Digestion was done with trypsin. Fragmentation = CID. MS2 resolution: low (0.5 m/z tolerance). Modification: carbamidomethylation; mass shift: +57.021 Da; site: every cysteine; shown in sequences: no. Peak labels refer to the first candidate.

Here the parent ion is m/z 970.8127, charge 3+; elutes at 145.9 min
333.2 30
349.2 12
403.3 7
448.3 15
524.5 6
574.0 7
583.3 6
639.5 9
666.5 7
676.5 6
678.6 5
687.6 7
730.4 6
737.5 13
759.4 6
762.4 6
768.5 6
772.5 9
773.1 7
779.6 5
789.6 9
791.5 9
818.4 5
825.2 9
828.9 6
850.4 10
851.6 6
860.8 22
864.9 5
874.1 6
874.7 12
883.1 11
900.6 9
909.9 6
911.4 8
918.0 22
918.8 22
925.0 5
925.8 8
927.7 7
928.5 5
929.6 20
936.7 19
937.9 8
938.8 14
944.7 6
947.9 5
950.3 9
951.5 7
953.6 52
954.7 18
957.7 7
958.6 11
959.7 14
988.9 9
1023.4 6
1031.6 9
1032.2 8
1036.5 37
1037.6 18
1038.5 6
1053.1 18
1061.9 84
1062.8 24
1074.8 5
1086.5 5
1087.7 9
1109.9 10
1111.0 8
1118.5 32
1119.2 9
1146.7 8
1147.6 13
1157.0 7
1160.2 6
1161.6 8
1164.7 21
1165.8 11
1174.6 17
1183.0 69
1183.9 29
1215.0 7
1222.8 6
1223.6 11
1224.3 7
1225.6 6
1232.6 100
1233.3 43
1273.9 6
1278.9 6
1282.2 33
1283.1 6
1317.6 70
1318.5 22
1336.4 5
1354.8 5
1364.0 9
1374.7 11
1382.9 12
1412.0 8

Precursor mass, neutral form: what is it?
Multiplying (m/z − 1.00728) by 3 gives a neutral mass of 2909.416 Da.

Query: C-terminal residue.
It is lysine (K).

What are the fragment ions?
y6+ = 737.5 | y7+ +L = 850.4 | y9+ +GE = 1036.5 | y10+ +Q = 1164.7 | y11++ +I = 639.5 | y14++ +KDQ = 825.2 | y15++ +A = 860.8 | y16++ +D = 918.0 | y18++ +WT = 1061.9 | y19++ +I = 1118.5 | y20++ +E = 1183.0 | y21++ +V = 1232.6 | y23++ +AV = 1317.6 | b3+ +YNA = 349.2 | b4+ +V = 448.3 | b6+ +VE = 676.5 | b7+ +I = 789.6 | b15++ = 874.1 | b19++ = 1087.7 | b24++ = 1382.9 | y10-H2O+ = 1146.7 | y10-NH3+ = 1147.6 | y17-H2O++ = 959.7 | b7-NH3+ = 772.5 | b10-NH3+ = 1174.6 | y9+ M+1 = 1037.6 | y10+ M+1 = 1165.8

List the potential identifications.
1. YNAVVEIWTDAKDQIQGELM[Oxidation]QSLDK (99%)

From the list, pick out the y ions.
y6, y7, y9, y10, y11, y14, y15, y16, y18, y19, y20, y21 and y23.

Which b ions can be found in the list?
b3, b4, b6, b7, b15, b19 and b24.